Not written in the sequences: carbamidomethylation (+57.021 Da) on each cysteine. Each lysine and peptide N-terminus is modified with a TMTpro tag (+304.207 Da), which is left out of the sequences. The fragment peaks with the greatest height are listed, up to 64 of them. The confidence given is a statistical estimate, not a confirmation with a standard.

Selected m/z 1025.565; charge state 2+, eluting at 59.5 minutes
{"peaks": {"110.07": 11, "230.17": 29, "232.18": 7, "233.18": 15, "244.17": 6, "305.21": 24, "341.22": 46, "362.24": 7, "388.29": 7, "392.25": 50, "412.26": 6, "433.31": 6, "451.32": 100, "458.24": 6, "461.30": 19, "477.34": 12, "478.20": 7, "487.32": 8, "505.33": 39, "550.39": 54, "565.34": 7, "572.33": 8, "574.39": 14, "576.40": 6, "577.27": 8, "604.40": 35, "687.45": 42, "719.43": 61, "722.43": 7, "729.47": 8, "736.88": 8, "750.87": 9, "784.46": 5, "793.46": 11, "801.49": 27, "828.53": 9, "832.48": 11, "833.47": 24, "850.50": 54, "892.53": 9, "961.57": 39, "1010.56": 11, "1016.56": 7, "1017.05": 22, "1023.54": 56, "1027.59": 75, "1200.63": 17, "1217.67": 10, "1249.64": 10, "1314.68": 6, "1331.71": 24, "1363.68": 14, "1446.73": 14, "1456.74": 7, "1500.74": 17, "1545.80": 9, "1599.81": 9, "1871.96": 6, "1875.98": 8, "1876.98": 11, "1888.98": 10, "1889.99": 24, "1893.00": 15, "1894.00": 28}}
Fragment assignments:
m/z 110.07: imm(H)
m/z 305.21: tag ion
m/z 392.25: b1
m/z 433.31: y1-H2O
m/z 451.32: y1
m/z 477.34: a2
m/z 478.20: internal PENH
m/z 487.32: b2-H2O
m/z 505.33: b2
m/z 550.39: y2
m/z 576.40: a3
m/z 577.27: internal PENHV
m/z 604.40: b3
m/z 687.45: y3
m/z 719.43: b4
m/z 750.87: b10(2+)
m/z 784.46: y4-NH3
m/z 801.49: y4
m/z 833.47: b5
m/z 1010.56: y6-NH3
m/z 1016.56: parent-H2O(2+)
m/z 1017.05: parent-NH3(2+)
m/z 1023.54: b6
m/z 1027.59: y6
m/z 1200.63: y7-NH3
m/z 1217.67: y7
m/z 1249.64: b8
m/z 1314.68: y8-NH3
m/z 1331.71: y8
m/z 1363.68: b9
m/z 1446.73: y9
m/z 1500.74: b10
m/z 1545.80: y10
m/z 1599.81: b11
Possible sequences:
1. SIVDNW[+3.9949]PENHVK (0.90)
Calculated monoisotopic mass: 2049.1140 Da | Matched intensity: 65% | Cleavages seen: 10 of 11 | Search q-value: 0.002 | Protein: NAD-dependent malic enzyme, mitochondrial (ME2, P23368) | Protein's organism: Homo sapiens | Precursor neutral mass: 2049.115 Da

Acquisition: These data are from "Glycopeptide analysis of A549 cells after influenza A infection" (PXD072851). Cleavage enzyme: trypsin. Fragmented by HCD.